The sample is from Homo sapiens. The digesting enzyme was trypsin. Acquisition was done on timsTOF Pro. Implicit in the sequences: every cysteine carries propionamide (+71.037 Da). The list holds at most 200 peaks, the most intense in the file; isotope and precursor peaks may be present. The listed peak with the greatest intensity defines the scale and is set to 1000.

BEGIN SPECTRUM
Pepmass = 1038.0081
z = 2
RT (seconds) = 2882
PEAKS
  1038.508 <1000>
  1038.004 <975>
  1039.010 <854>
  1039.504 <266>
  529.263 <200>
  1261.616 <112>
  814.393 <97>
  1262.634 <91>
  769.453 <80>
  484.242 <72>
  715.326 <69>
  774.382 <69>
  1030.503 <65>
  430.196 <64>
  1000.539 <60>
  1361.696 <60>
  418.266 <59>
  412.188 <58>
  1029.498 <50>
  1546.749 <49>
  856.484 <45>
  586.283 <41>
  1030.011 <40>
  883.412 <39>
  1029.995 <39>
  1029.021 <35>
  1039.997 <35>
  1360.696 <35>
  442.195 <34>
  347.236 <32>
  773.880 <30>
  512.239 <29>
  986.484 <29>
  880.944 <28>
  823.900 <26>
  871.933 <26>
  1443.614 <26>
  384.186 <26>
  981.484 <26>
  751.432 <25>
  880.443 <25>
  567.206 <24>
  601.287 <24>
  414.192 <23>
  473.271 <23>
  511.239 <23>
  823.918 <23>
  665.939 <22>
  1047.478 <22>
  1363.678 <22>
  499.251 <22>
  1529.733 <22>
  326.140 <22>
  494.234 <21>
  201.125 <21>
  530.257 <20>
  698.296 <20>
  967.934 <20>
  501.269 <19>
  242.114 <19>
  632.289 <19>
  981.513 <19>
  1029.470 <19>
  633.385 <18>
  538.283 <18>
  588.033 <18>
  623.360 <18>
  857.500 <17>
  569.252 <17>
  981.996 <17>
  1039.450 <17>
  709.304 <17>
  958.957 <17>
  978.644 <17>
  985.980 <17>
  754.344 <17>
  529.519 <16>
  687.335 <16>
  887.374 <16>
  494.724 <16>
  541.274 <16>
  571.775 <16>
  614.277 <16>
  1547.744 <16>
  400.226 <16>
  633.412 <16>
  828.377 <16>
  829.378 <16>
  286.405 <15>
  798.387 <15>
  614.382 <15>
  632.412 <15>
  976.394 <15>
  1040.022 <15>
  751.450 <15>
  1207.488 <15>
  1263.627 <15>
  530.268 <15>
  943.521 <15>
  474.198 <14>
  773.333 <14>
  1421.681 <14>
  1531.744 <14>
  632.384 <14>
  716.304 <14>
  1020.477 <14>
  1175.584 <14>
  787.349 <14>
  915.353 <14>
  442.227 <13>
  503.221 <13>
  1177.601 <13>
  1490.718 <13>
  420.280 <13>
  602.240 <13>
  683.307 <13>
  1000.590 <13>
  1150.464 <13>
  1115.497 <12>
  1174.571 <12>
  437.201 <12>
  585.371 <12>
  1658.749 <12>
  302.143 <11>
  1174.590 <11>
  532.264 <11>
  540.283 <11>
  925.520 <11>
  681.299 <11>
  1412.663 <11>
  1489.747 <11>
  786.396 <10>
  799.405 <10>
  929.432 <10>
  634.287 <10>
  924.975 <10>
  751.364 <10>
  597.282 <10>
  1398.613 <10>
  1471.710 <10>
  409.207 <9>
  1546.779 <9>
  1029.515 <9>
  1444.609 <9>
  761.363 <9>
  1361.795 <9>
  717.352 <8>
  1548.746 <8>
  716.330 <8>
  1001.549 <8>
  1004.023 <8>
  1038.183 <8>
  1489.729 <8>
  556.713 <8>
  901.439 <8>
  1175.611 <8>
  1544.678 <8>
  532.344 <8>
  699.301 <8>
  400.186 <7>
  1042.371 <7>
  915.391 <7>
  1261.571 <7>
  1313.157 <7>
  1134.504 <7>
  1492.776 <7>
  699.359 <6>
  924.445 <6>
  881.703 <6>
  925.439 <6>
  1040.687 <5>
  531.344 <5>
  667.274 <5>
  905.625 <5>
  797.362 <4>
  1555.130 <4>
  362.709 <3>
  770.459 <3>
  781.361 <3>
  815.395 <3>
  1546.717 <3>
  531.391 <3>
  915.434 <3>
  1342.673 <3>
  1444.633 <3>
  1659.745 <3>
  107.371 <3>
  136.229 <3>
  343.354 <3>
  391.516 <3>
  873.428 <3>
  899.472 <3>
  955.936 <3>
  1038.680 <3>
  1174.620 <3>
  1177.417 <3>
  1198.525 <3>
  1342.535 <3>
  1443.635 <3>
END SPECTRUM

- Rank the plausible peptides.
  DISNVGEVSCGSSHTIALSK
ID confidence: confident, 99%

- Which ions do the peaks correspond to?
  precursor(2+) iso1 at 1038.51 | precursor(2+) at 1038.00 | precursor(2+) iso2 at 1039.01 | precursor(2+) iso3 at 1039.50 | b5 at 529.26 | y12 at 1261.62 | b8 at 814.39 | y7 at 769.45 | b7 at 715.33 | precursor-NH3(2+) iso2 at 1030.50 | b4 at 430.20 | y10 at 1000.54 | y4 at 418.27 | b4-H2O at 412.19 | precursor-NH3(2+) at 1029.50 | y15 at 1546.75 | y8 at 856.48 | b6 at 586.28 | b9-H2O at 883.41 | precursor-NH3(2+) iso1 at 1030.00 | y13 at 1360.70 | y15(2+) at 773.88 | b5-NH3 at 512.24 | y17(2+) iso1 at 880.94 | y17-NH3(2+) at 871.93 | b14 at 1443.61 | y17(2+) at 880.44 | y15-NH3 at 1529.73 | a2 at 201.13 | b7-NH3 at 698.30 | a5 at 501.27 | b6-NH3 at 569.25 | a7 at 687.34 | y15 iso1 at 1547.74 | b16(2+) at 829.38 | y6-H2O at 614.38 | y7-H2O at 751.45 | b5 iso1 at 530.27 | y9 at 943.52 | y11 iso1 at 1175.58 | y11 at 1174.59 | y9-H2O at 925.52 | a8 at 786.40 | y14-H2O at 1471.71 | b14 iso1 at 1444.61 | y15 iso2 at 1548.75 | b7 iso1 at 716.33 | y10 iso1 at 1001.55 | y14 at 1489.73 | b9 at 901.44 | b15 at 1544.68 | b7-NH3 iso1 at 699.30 | internal NVGE at 400.19 | y5 at 531.34 | b8-NH3 at 797.36 | y7 iso1 at 770.46 | b8 iso1 at 815.40 | y18-NH3(2+) at 915.43 | y13-H2O at 1342.67 | a9 at 873.43 | b19-H2O(2+) at 955.94

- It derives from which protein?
  Probable E3 ubiquitin-protein ligase HERC1 (HERC1, Q15751), residues 559 to 578.